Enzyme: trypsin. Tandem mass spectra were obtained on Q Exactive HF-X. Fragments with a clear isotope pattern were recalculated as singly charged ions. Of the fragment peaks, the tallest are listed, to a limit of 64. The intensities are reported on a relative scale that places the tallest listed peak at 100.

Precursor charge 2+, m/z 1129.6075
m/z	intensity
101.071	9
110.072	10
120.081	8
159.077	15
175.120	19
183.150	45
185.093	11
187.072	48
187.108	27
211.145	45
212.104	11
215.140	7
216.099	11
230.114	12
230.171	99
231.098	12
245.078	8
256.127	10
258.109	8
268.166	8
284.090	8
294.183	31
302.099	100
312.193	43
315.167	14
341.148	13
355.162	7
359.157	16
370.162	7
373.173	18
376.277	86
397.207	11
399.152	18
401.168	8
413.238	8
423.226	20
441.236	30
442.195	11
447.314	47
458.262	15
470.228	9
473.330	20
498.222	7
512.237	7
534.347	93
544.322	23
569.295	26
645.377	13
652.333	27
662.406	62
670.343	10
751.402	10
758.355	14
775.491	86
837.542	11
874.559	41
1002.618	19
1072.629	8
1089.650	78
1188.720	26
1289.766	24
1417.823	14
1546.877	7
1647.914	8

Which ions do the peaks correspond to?
376.277	y1
447.314	y2
534.347	y3
662.406	y4
775.491	y5
874.559	y6
1002.618	y7
1089.650	y8
1188.720	y9
1289.766	y10
1417.823	y11
1546.877	y12
1647.914	y13
187.072	b2
302.099	b3
401.168	b4
498.222	b5
1072.629	y8-17
284.090	b3-18
159.077	a2
373.173	a4
470.228	a5
183.150	int PL-28
187.108	int VS
211.145	int PL
212.104	int QT-18
215.140	int LT
216.099	int SQ
230.114	int QT
231.098	int TE
245.078	int ED
258.109	int EQ
294.183	int PLT-18
312.193	int PLT
315.167	int VSQ
341.148	int TEQ-18
359.157	int TEQ
441.236	int PLTE
569.295	int PLTEQ
670.343	int PLTEQT
101.071	imm(Q)
230.171	tag ion

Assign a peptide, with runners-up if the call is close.
GEDVPLTEQTVSQVLQSAK(tmt)
Estimated confidence: confident, 99%

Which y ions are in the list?
y1, y2, y3, y4, y5, y6, y7, y8, y9, y10, y11, y12 and y13.

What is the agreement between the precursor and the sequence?
The deviation from the calculated m/z of 1129.6075 is 0.0 ppm.

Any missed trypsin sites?
The peptide contains none.